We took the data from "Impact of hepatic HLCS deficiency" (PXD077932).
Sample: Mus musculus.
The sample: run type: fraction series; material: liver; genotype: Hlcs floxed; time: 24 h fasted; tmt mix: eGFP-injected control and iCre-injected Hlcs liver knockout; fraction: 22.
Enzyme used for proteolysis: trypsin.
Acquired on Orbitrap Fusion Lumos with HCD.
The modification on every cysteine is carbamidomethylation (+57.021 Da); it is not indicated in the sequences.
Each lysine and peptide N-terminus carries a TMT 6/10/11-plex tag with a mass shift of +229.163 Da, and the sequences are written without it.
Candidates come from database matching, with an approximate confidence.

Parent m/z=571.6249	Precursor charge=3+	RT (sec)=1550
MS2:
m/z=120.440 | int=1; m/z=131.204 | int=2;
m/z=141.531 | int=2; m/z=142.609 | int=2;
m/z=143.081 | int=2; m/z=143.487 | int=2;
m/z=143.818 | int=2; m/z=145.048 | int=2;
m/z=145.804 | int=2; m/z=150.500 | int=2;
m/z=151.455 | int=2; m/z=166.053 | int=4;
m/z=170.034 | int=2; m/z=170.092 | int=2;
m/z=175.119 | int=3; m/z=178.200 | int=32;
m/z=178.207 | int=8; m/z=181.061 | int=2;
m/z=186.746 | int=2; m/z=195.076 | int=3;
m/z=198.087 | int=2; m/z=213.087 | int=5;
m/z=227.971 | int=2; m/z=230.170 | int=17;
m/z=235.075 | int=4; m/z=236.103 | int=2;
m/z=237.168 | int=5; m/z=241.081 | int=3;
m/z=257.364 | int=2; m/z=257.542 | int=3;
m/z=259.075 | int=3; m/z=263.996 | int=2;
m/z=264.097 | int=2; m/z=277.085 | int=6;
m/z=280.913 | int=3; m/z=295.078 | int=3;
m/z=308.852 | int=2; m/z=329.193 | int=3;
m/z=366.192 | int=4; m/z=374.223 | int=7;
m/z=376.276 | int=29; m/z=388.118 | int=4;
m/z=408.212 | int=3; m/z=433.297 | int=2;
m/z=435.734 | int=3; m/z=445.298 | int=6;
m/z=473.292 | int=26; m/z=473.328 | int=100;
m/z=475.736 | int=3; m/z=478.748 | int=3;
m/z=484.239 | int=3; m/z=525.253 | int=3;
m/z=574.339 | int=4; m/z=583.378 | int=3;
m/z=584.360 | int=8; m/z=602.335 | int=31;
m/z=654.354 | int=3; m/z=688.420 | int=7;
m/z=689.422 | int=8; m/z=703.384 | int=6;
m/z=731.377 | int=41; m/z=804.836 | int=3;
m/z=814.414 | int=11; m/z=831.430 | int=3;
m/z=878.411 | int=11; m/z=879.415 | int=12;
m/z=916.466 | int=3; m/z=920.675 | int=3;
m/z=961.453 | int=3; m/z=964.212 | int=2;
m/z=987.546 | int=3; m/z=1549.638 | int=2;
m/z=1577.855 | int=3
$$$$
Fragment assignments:
m/z 230.17: intact tag
m/z 235.08: int M[Oxidation]S
m/z 237.17: y_2^2
m/z 259.08: int EM[Oxidation]-18
m/z 277.09: int EM[Oxidation]
m/z 295.08: int M[Oxidation]M[Oxidation]
m/z 374.22: b_2
m/z 376.28: y_1
m/z 445.30: a_3
m/z 473.29: b_3
m/z 473.33: y_2
m/z 574.34: a_4
m/z 583.38: y_3-18
m/z 584.36: y_3-17
m/z 602.34: b_4
m/z 688.42: y_4
m/z 703.38: a_5
m/z 731.38: b_5
m/z 814.41: b_6-64
m/z 878.41: b_6
m/z 879.42: b_6 iso1
m/z 961.45: b_7-64
Suggested sequence: GSVEEM[Oxidation]M[Oxidation]SQPK - 0.99
Precursor mass error: +0.1 ppm | Bonds covered: 8 of 10 | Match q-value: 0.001 | Source protein: Testis-expressed protein 2 (Tex2, Q6ZPJ0) | Location: 751-761 | Neutral mass: 1711.853 Da